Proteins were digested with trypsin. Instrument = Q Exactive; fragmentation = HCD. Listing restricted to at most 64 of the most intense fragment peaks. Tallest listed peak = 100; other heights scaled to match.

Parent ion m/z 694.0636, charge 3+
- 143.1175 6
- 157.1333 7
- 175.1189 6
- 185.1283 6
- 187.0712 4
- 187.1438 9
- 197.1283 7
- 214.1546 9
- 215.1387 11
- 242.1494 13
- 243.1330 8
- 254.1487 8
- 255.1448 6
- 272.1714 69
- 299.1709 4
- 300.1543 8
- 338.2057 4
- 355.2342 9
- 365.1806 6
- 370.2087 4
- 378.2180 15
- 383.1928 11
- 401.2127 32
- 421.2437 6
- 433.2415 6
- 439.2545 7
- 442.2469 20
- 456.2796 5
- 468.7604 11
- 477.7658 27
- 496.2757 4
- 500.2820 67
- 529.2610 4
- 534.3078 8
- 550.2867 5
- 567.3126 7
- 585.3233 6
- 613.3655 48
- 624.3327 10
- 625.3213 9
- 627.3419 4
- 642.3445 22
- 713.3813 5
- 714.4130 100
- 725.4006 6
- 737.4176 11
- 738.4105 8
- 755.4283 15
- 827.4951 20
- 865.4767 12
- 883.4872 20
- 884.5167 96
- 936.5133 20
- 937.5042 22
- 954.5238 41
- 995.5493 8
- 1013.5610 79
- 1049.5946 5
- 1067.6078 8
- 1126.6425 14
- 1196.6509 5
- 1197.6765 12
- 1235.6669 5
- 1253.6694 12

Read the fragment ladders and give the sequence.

The 3+ precursor ion, m/z 694.0636, has neutral mass 2079.169 Da.

y-ion series, C-terminus onward, starting at 19.018 (water plus a proton):
y1 175.1189: +156.1011 = R
y2 272.1714: +97.0525 = P
y3 401.2127: +129.0413 = E
y4 500.2820: +99.0693 = V
y5 613.3655: +113.0835 = L/I
y6 714.4130: +101.0475 = T
y7 827.4951: +113.0821 = L/I
y8 884.5167: +57.0216 = G
y9 1013.5610: +129.0443 = E
y10 1126.6425: +113.0815 = L/I
y11 1197.6765: +71.0340 = A
The last y ion falls 882.50 short of MH+, which corresponds to a gap, left open

b ladder as read from the N-terminus, with a proton (1.007) as the base:
b2 242.1494: +241.1421 = maybe L/I + Q; order not shown
b3 355.2342: +113.0848 = L/I
b4 456.2796: +101.0454 = T
b5 585.3233: +129.0437 = E
b6 642.3445: +57.0212 = G
b7 755.4283: +113.0838 = L/I
b8 883.4872: +128.0589 = Q
b9 954.5238: +71.0366 = A
b10 1067.6078: +113.0840 = L/I
b11 1196.6509: +129.0431 = E
b12 1253.6694: +57.0185 = G

Partial sequence: [241.1421 Da]LTEGLQALEGLTLVEPR. L = Leu or Ile.

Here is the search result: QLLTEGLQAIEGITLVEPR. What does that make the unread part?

QL accounts for the 241.1421 gap (calc. 241.143).
Total: 2079.158 Da calculated, 2079.169 Da from the precursor.

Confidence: confident
Fragment matches: 157.1333 [int AI-CO] | 175.1189 [y1] | 185.1283 [int AI] | 187.0712 [int EG] | 187.1438 [int LT-CO] | 197.1283 [int LT-H2O] | 214.1546 [a2] | 215.1387 [int LT] | 242.1494 [b2] | 243.1330 [int IE] | 255.1448 [y2-NH3] | 272.1714 [y2] | 299.1709 [int GLQ] | 300.1543 [int EGL] | 338.2057 [b3-NH3] | 355.2342 [b3] | 370.2087 [int GLQA] | 401.2127 [y3] | 439.2545 [b4-NH3] | 456.2796 [b4] | 500.2820 [y4] | 567.3126 [b5-H2O] | 585.3233 [b5] | 613.3655 [y5] | 624.3327 [b6-H2O] | 625.3213 [b6-NH3] | 642.3445 [b6] | 714.4130 [y6] | 737.4176 [b7-H2O] | 755.4283 [b7] | 827.4951 [y7] | 865.4767 [b8-H2O] | 883.4872 [b8] | 884.5167 [y8] | 936.5133 [b9-H2O] | 937.5042 [b9-NH3] | 954.5238 [b9] | 995.5493 [y9-H2O] | 1013.5610 [y9] | 1049.5946 [b10-H2O] | 1067.6078 [b10] | 1126.6425 [y10] | 1196.6509 [b11] | 1197.6765 [y11] | 1235.6669 [b12-H2O] | 1253.6694 [b12]